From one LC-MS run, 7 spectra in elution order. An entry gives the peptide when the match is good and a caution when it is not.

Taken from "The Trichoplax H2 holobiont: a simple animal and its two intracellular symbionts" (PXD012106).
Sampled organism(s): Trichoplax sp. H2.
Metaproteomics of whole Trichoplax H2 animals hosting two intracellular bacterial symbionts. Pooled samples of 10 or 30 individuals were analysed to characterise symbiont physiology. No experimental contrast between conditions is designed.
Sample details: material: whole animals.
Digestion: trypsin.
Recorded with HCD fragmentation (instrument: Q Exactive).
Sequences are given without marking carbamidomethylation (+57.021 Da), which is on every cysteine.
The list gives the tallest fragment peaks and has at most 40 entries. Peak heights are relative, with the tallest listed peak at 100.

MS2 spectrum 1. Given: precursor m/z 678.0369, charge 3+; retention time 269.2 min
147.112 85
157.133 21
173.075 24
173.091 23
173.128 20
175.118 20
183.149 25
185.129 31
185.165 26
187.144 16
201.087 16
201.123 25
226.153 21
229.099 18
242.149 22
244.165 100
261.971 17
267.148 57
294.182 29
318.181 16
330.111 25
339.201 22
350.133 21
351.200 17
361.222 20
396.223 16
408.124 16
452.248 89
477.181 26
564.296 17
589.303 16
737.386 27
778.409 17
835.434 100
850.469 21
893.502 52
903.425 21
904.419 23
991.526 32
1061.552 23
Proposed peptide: IAGFIAEPIQGVGGSVQYPK selected as M+1 0.90
Calculated monoisotopic mass: 2030.0837 Da | Protein: Alanine--glyoxylate aminotransferase 2, mitochondrial (TRIADDRAFT_63204, B3RJD8)
Peak identities: y1 147.112 | a2 157.133 | b2 185.129 | y2-18 226.153 | b3 242.149 | y2 244.165 | int GFI 318.181 | int PIQ 339.201 | int PIQG 396.223 | y7 778.409 | y8 835.434 | y10 991.526

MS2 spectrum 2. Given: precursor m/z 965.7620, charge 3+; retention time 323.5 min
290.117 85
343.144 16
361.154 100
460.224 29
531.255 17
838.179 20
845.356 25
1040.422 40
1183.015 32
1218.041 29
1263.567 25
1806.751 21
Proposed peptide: TGMAVAATLCIN[Deamidated]DEGDMHGVSTADCAVK 0.45
Peak identities: b3 290.117 | b4-18 343.144 | b4 361.154 | b5 460.224 | b6 531.255 | y19^2 1040.422 | y22^2 1183.015 | y17 1806.751

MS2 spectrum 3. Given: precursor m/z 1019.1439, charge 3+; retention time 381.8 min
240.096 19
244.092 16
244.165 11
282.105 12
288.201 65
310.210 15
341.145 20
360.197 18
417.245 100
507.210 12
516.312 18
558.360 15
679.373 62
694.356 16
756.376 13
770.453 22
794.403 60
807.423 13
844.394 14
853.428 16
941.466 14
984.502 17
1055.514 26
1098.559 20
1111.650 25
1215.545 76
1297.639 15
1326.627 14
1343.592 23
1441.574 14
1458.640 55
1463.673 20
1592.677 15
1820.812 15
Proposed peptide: ITLNWQNIDIEQQDQCNFDYVELR selected as M+1 0.65; alternatively ITLNWQNIDIEQ[Deamidated]QDQCNFDYVELR 0.10; alternatively ITLNWQNIDIEQQ[Deamidated]DQCNFDYVELR 0.05
The extra dalton could be deamidation or an isotope peak.
Peak identities (top candidate): int QD 244.092 | y2 288.201 | b3-18 310.210 | y3 417.245 | int DYVE 507.210 | y4 516.312 | y5 679.373 | y6 794.403 | b7-17 853.428 | y7 941.466 | y8 1055.514 | b9 1098.559 | y9 1215.545 | y10 1343.592 | y11 1458.640

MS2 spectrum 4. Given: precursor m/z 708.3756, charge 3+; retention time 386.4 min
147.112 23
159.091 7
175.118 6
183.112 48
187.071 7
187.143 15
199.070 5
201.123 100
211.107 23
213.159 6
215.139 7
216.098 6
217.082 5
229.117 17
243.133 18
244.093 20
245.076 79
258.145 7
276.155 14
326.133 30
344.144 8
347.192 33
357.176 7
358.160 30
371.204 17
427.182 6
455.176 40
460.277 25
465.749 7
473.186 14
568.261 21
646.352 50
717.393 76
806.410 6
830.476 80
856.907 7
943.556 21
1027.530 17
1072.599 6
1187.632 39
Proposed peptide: N[Deamidated]ELIAAIQELPQWSKPER 0.55
Peak identities: imm. W 159.091 | y1 175.118 | a2 217.082 | b2 245.076 | b3 358.160 | y8 1027.530

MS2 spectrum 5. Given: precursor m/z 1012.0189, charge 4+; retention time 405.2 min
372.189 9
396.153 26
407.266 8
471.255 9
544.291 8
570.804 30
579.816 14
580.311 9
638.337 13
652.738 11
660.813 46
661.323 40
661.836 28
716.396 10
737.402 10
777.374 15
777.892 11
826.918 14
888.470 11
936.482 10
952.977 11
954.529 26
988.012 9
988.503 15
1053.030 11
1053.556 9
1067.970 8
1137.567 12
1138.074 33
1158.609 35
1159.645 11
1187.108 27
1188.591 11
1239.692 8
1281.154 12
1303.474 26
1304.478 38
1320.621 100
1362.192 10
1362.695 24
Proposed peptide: AAQPYKDLVTAYYSVVGLEALNEKVPENQDVCAFIK selected as M+2 0.85
Calculated monoisotopic mass: 4042.0398 Da | Protein: Dolichyl-diphosphooligosaccharide--protein glycosyltransferase subunit 2 (TRIADDRAFT_64329, B3SAA0)
Peak identities: int NEK 372.189 | y3 407.266 | int NEKV 471.255 | b10^2 544.291 | b11-18^2 570.804 | b11^2 579.816 | y5 638.337 | y11^2 660.813 | int PYKDLV 716.396 | y6 737.402 | b14-18^2 777.374 | b14-17^2 777.892 | b15-18^2 826.918 | y17^2 988.012 | y20^2 1137.567 | y20^2 13C 1138.074 | b11 1158.609 | y21^2 1187.108 | y11 1320.621 | b25^2 1362.192 | b25^2 13C 1362.695

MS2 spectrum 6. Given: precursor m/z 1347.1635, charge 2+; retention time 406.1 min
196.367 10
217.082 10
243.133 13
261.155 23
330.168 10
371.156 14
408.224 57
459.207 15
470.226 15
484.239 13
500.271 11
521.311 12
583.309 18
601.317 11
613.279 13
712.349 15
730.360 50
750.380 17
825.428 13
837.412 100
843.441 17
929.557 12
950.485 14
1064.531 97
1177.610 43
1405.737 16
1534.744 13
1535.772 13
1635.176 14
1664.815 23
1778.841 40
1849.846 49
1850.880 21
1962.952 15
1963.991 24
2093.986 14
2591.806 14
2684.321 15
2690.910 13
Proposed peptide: TAVSELEIADEEDIINLSNDIFNK selected as M+1 0.99
Calculated monoisotopic mass: 2691.3127 Da | Protein: G protein-coupled receptor kinase (TRIADDRAFT_28308, B3S3B4)
Peak identities: int SE 217.082 | int EL 243.133 | y2 261.155 | y3 408.224 | int SELE 459.207 | b5-18 470.226 | y4 521.311 | b6-18 583.309 | b6 601.317 | b7-18 712.349 | b7 730.360 | y6 750.380 | b8-18 825.428 | y7 837.412 | b8 843.441 | y8 950.485 | y9 1064.531 | y10 1177.610 | y12 1405.737 | y15 1778.841 | y16 1849.846 | y17 1962.952

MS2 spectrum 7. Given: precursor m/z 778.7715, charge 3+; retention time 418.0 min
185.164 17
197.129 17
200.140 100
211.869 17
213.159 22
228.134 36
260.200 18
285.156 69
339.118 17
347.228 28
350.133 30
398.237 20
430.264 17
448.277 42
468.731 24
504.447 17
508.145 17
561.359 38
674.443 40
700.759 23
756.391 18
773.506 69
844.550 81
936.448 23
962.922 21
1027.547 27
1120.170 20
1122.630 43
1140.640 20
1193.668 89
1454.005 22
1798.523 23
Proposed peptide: NLGLLTSEQALADYAVLLTSLK selected as M+1 0.99
Calculated monoisotopic mass: 2332.2890 Da | Protein: Uncharacterized protein (TRIADDRAFT_21030, B3RNW5)
Peak identities: int VL-28 185.164 | a2 200.140 | int VL 213.159 | b2 228.134 | y2 260.200 | b3 285.156 | y3 347.228 | int ADY 350.133 | b4 398.237 | y4-18 430.264 | y4 448.277 | y5 561.359 | y6 674.443 | y7 773.506 | y8 844.550 | b10 1027.547 | y10 1122.630 | b11 1140.640 | y11 1193.668